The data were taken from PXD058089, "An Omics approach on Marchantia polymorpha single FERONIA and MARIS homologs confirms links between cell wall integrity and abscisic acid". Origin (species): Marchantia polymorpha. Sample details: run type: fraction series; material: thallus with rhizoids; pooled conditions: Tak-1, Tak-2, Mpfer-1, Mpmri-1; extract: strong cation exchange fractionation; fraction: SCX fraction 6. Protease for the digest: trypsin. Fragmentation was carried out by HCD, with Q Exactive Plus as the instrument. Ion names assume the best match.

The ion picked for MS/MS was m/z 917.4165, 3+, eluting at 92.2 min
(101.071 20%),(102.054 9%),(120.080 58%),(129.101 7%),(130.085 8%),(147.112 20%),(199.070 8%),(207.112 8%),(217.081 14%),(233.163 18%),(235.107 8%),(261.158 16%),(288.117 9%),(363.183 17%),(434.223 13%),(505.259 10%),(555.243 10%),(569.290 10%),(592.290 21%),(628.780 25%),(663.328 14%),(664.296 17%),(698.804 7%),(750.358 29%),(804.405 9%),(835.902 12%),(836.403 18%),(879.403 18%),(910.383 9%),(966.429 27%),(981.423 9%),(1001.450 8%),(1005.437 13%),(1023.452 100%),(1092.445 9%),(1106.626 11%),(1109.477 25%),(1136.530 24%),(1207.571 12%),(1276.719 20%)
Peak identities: y1 +K = 147.112; y3 +SE = 363.183; y4 +A = 434.223; y5 +A = 505.259; y6 +S = 592.290; y7 +A = 663.328; y8 +S = 750.358; y9 +E = 879.403; y10 +S = 966.429; y11 +G = 1023.452; y12 +L = 1136.530; y13 +A = 1207.571; b2 +FL = 261.158; b8 = 910.383; b9 +A = 981.423; b10 +Q = 1109.477; y1-H2O = 129.101; y1-NH3 = 130.085; y11-H2O = 1005.437; b10-NH3 = 1092.445; a2 = 233.163; internal SE-H2O = 199.070; internal SE = 217.081; internal ASE = 288.117; imm. Q = 101.071; imm. E = 102.054; imm. F = 120.080
Peptide: FLSDDFNAAQFASEALGSESASAASEK
Match confidence: 0.99
Alternative assignments: none
Formula: C118H176N30O46 | Calculated monoisotopic mass: 2749.2355 Da | Precursor mass error: -2.8 ppm | Intensity explained: 77% | Bond coverage: 16 of 26 | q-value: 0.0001 | Taxon: Marchantia polymorpha | Measured neutral mass: 2749.228 Da